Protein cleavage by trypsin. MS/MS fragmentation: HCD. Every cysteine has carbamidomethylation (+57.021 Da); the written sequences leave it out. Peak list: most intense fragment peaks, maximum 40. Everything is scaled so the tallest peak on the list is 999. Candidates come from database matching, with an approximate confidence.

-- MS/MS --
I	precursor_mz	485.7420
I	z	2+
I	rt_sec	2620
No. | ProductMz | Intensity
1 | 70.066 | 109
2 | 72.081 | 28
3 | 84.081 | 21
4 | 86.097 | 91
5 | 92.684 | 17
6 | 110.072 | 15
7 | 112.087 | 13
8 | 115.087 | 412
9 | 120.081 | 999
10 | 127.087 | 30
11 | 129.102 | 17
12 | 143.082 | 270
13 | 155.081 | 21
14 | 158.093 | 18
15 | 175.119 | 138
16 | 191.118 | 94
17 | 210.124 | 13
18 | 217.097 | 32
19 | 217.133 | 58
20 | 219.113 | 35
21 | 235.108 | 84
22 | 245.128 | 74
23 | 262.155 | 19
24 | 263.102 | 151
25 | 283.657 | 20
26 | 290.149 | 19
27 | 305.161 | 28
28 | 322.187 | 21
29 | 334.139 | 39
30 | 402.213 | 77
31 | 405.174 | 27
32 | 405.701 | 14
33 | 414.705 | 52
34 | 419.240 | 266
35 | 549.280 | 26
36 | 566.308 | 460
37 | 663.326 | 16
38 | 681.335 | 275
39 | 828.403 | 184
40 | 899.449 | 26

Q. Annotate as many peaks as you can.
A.
y1: 175.119
y2: 322.187
y3: 419.240
y4: 566.308
y4^2: 283.657
y5: 681.335
y6: 828.403
y6^2: 414.705
b2: 143.082
b3: 290.149
b4: 405.174
y1-NH3: 158.093
y2-NH3: 305.161
y3-NH3: 402.213
y4-NH3: 549.280
y5-H2O: 663.326
y6-H2O^2: 405.701
a2: 115.087
a3: 262.155
int(AF-CO): 191.118
int(FP-CO): 217.133
int(AF): 219.113
int(FD-CO): 235.108
int(FP): 245.128
int(FD): 263.102
int(AFD): 334.139
imm P: 70.066
imm R-NH3: 112.087
imm F: 120.081

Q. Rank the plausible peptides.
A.
1. AAFDFPFR (prob. 99%)

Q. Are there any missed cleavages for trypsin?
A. None present.

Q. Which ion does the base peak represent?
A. That peak, m/z 120.081, is imm F: the immonium ion of phenylalanine.

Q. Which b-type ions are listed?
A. b2, b3 and b4.

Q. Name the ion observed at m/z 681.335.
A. At m/z 681.335: y5, corresponding to the last 5 residues (DFPFR), charge 1+.